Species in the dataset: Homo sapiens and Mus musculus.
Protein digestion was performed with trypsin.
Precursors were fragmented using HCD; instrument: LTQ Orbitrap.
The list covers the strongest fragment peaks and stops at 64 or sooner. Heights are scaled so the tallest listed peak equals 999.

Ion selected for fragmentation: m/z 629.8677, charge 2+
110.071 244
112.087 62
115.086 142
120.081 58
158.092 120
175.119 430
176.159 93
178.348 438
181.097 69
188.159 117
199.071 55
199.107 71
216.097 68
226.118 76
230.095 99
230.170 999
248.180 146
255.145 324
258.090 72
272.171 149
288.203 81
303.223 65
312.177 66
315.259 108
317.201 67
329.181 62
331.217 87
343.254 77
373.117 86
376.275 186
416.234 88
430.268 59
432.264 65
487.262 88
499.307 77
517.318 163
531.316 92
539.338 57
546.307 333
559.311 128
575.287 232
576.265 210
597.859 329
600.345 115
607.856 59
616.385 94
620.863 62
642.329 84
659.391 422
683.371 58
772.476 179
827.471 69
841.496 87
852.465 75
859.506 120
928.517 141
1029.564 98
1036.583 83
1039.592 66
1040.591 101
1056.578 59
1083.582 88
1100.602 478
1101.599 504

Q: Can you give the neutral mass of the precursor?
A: It is 1257.721 Da, since (m/z − 1.00728) × 2 gives that value.

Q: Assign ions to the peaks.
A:
mz,ion
175.12,y1
272.17,y2
487.26,y4
600.35,y5
827.47,y7
928.52,y8
331.22,b1
432.26,b2
546.31,b3
659.39,b4
772.48,b5
859.51,b6
158.09,y1-17
255.15,y2-17
841.50,b6-18
303.22,a1
620.86,prec-18^2+
329.18,internal TNL
112.09,Imm-R-17
230.17,intact tag

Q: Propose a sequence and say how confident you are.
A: (tmt)-TTNLLSQPR
Posterior probability: 0.99

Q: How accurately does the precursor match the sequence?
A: Taking 629.8695 as the calculated m/z, the error equals -2.8 ppm.